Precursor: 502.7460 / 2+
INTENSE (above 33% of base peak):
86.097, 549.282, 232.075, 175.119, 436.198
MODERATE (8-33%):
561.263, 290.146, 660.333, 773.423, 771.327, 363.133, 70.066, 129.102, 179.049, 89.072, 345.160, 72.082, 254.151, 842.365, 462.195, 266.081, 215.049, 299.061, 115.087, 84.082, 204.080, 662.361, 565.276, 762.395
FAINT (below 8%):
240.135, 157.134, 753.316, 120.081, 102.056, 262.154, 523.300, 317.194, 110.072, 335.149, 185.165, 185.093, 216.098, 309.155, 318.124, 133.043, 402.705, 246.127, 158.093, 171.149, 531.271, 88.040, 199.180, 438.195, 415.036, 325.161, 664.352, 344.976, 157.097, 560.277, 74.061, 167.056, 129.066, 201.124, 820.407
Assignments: [(175.119, "y1 +R"), (290.146, "y2 +D"), (462.195, "y4 +GD"), (561.263, "y5 +V"), (660.333, "y6 +V"), (773.423, "y7 +L"), (232.075, "b2 +AC[+57.0215]"), (345.160, "b3 +L"), (158.093, "y1-NH3"), (204.080, "a2"), (129.102, "internal VG-CO"), (157.097, "internal VG"), (72.082, "imm V"), (86.097, "imm L/I"), (88.040, "imm D"), (133.043, "imm C(cam)")]
Proposed peptide: AC[+57.0215]LVVGDDR (almost certain, 99%)
Mods: carbamidomethylation on C2
Molecular formula: C40H69N13O15S
Mass error: +1.8 ppm
Cleavages seen: 6 of 8
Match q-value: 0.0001
Species: Frankia alni
Neutral mass: 1003.477 Da
Residues the ladder does not order: A1-C2, G6-D7
Probably mixed in: EGRPSEDAILTC[+57.0215]R/3 at m/z 501.91, with y2 335.149, y3 436.198, y4 549.282, y5 662.361, b7 771.327, b8 842.365

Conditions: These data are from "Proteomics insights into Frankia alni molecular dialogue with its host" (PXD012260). The sample under study is from Frankia alni ACN14a. The sample: strain: ACN14a. Digestion protease: trypsin. Instrument = Q Exactive.